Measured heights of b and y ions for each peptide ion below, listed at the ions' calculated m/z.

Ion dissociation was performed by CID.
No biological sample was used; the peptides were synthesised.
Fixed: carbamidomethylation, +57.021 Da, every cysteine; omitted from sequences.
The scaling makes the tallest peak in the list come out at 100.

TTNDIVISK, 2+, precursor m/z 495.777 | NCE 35
147.113 1 y1
203.103 27 b2
223.652 1 y4++
234.145 17 y2
280.194 1 y5++
317.146 1 b3
337.708 1 y6++
347.229 17 y3
394.729 4 y7++
432.173 6 b4
445.253 7 y8++
446.297 22 y4
545.257 5 b5
559.381 13 y5
644.325 6 b6
674.408 19 y6
757.409 5 b7
788.451 100 y7
844.441 1 b8
889.499 4 y8

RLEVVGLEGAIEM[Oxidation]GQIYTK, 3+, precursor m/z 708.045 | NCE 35
248.160 12 y2
270.192 1 b2
299.190 1 b5++
327.700 1 b6++
355.198 1 y6++
384.242 2 b7++
399.235 2 b3
411.224 46 y3
428.715 3 y7++
448.764 4 b8++
477.274 9 b9++
493.237 5 y8++
498.303 4 b4
512.793 23 b10++
524.308 22 y4
549.779 11 y9++
569.335 19 b11++
585.297 4 y10++
597.372 7 b5
613.808 8 y11++
633.856 18 b12++
652.366 7 y5
654.393 4 b6
678.329 3 y12++
707.374 1 b13++
735.885 3 b14++
763.382 1 y14++
767.477 7 b7
799.914 32 b15++
812.916 1 y15++
856.423 100 y7
856.456 100 b16++
862.450 2 y16++
896.520 7 b8
926.972 1 y17++
937.988 67 b17++
953.541 6 b9
983.514 1 y18++
985.466 28 y8
1024.579 21 b10
1098.550 7 y9
1137.663 7 b11
1169.587 1 y10
1226.609 2 y11
1266.705 2 b12
1355.651 1 y12
1413.741 1 b13

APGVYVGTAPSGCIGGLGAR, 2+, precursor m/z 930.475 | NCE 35
303.178 1 y3
325.187 2 b4
416.262 1 y4
473.283 2 y5
474.240 2 y10++
488.250 7 b5
522.766 1 y11++
530.305 5 y6
558.285 1 y12++
587.319 10 b6
637.320 1 y14++
643.389 2 y7
644.340 3 b7
686.854 2 y15++
745.388 5 b8
768.385 4 y16++
803.419 1 y8
816.425 24 b9
846.430 1 y18++
860.441 3 y9
894.957 5 y19++
913.478 2 b10
947.473 2 y10
1000.510 1 b11
1044.526 100 y11
1057.531 1 b12
1115.563 23 y12
1216.610 13 y13
1217.562 5 b13
1273.632 46 y14
1330.646 3 b14
1372.700 17 y15
1387.667 1 b15
1444.689 1 b16
1535.763 11 y16
1557.773 2 b17
1614.794 1 b18
1634.832 1 y17
1685.832 1 b19
1691.853 1 y18

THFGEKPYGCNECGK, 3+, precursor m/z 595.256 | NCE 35
204.134 1 y2
222.106 2 b4++
239.114 13 b2
247.107 1 y4++
286.627 1 b5++
304.129 1 y5++
350.674 1 b6++
364.165 2 y3
384.144 1 y6++
386.182 6 b3
399.201 1 b7++
412.655 1 y7++
443.204 1 b4
480.732 1 b8++
493.208 1 y4
509.243 1 b9++
542.713 4 y9++
572.246 2 b5
589.258 3 b10++
606.760 3 y10++
607.250 3 y5
646.280 1 b11++
671.282 1 y11++
699.792 14 y12++
700.341 12 b6
710.801 2 b12++
767.281 1 y6
773.327 100 y13++
790.816 1 b13++
797.394 1 b7
819.327 1 b14++
824.303 4 y7
841.856 1 y14++
960.457 1 b8
987.366 1 y8
1017.479 1 b9
1084.419 7 y9
1177.510 1 b10
1212.514 1 y10
1291.552 1 b11

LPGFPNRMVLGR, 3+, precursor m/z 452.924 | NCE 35
173.116 1 y3++
175.119 1 y1
211.144 2 b2
232.140 1 y2
268.166 1 b3
288.170 1 y5++
345.224 1 y3
366.221 1 y6++
391.719 1 b7++
415.234 100 b4
423.242 1 y7++
444.293 1 y4
471.769 15 y8++
506.773 1 b9++
512.287 1 b5
545.303 2 y9++
563.315 1 b10++
573.814 36 y10++
575.333 1 y5
591.826 1 b11++
622.340 28 y11++
626.330 1 b6
731.435 1 y6
782.431 1 b7
1012.540 1 b9
1089.599 1 y9

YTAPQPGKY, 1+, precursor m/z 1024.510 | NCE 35
310.176 3 y2
336.155 1 b3
367.198 3 y3
433.208 1 b4
464.250 100 y4
561.267 19 b5
592.309 1 y5
658.320 1 b6
689.362 91 y6
715.341 4 b7
760.399 29 y7
843.436 21 b8
861.446 8 y8

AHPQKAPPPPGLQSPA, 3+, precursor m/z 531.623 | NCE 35
187.108 15 y2
209.103 4 b2
274.140 7 y3
306.156 1 b3
317.177 1 b6++
365.703 1 b7++
402.198 1 y4
414.230 1 b8++
434.215 1 b4
462.756 1 b9++
511.283 1 b10++
515.282 1 y5
539.793 1 b11++
562.310 1 b5
572.304 1 y6
580.327 1 y12++
596.335 3 b12++
633.347 1 b6
644.356 1 y13++
660.365 28 b13++
669.357 1 y7
692.883 3 y14++
703.881 100 b14++
730.399 1 b7
752.407 1 b15++
761.412 1 y15++
766.409 1 y8
827.452 1 b8
863.462 1 y9
924.505 1 b9
960.515 1 y10
1031.552 1 y11
1191.663 1 b12

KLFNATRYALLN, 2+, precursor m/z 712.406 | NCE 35
242.186 2 b2
246.145 3 y2
338.195 1 b6++
359.229 2 y3
375.219 1 y6++
389.255 2 b3
416.245 1 b7++
430.266 1 y4
461.261 1 y8++
497.777 1 b8++
503.298 2 b4
518.283 1 y9++
533.296 12 b9++
574.335 4 b5
589.838 92 b10++
593.329 2 y5
646.380 100 b11++
648.359 2 y11++
675.382 3 b6
749.430 4 y6
831.484 8 b7
850.478 10 y7
921.515 7 y8
994.547 4 b8
1035.558 9 y9
1065.584 13 b9
1178.668 17 b10
1182.627 17 y10
1291.752 4 b11
1295.711 10 y11

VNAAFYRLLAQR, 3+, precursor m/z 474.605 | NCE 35
152.092 1 y2++
175.119 1 y1
187.611 1 y3++
214.119 20 b2
244.153 1 y4++
285.156 9 b3
300.695 1 y5++
303.178 1 y2
356.193 3 b4
374.215 9 y3
378.746 3 y6++
411.716 2 b7++
460.277 23 y7++
468.259 1 b8++
487.299 3 y4
503.261 1 b5
524.801 4 b9++
533.811 95 y8++
560.319 1 b10++
569.330 34 y9++
600.383 2 y5
604.849 100 y10++
624.348 1 b11++
661.870 61 y11++
666.325 1 b6
756.484 1 y6
822.426 1 b7
919.547 1 y7
935.510 1 b8
1048.594 1 b9
1119.631 1 b10

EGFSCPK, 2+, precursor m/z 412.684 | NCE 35
147.113 2 y1
187.071 1 b2
244.166 100 y2
246.118 1 y4++
319.652 66 y5++
334.140 6 b3
348.163 1 y6++
421.172 1 b4
491.228 67 y4
581.202 1 b5
638.297 13 y5
678.255 1 b6

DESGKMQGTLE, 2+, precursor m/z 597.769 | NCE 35
245.077 37 b2
259.116 2 b5++
261.145 34 y2
324.637 1 b6++
332.109 11 b3
362.192 4 y3
389.130 4 b4
403.707 2 y7++
419.214 35 y4
432.218 1 y8++
467.700 9 b9++
475.734 38 y9++
517.225 21 b5
524.242 90 b10++
540.255 34 y10++
547.272 20 y5
648.266 20 b6
678.313 20 y6
776.324 71 b7
806.408 11 y7
833.346 9 b8
863.429 37 y8
934.393 63 b9
950.461 100 y9
1047.478 52 b10
1079.504 1 y10

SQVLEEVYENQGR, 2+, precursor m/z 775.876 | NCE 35
216.098 1 b2
232.140 4 y2
315.166 13 b3
360.199 8 y3
383.678 1 y6++
428.250 9 b4
474.242 44 y4
497.733 1 y8++
557.293 15 b5
562.254 1 y9++
603.284 53 y5
618.796 2 y10++
668.331 20 y11++
686.336 22 b6
732.360 2 y12++
766.348 100 y6
785.404 16 b7
865.416 33 y7
948.467 28 b8
994.459 41 y8
1077.510 34 b9
1123.501 38 y9
1191.553 7 b10
1236.585 29 y10
1319.611 15 b11
1335.654 14 y11
1376.633 5 b12

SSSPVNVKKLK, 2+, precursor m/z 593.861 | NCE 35
175.071 1 b2
260.197 7 y2
262.103 1 b3
359.156 2 b4
365.253 2 y6++
388.292 9 y3
400.219 1 b8++
414.787 1 y7++
458.225 3 b5
463.313 100 y8++
464.267 2 b9++
506.829 45 y9++
516.387 11 y4
520.809 17 b10++
550.345 6 y10++
572.267 8 b6
615.455 6 y5
671.336 6 b7
729.498 18 y6
799.431 4 b8
828.567 5 y7
925.619 35 y8
927.526 12 b9
1012.651 3 y9
1040.610 25 b10

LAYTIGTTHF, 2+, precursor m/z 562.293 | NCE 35
166.086 8 y1
185.128 19 b2
303.145 44 y2
338.177 1 y6++
348.192 20 b3
404.193 31 y3
449.239 47 b4
470.232 100 y8++
479.753 41 b9++
505.241 41 y4
562.324 1 b5
619.345 13 b6
675.346 72 y6
720.393 4 b7
776.394 65 y7
821.440 9 b8
939.457 84 y8
958.499 21 b9
1010.494 6 y9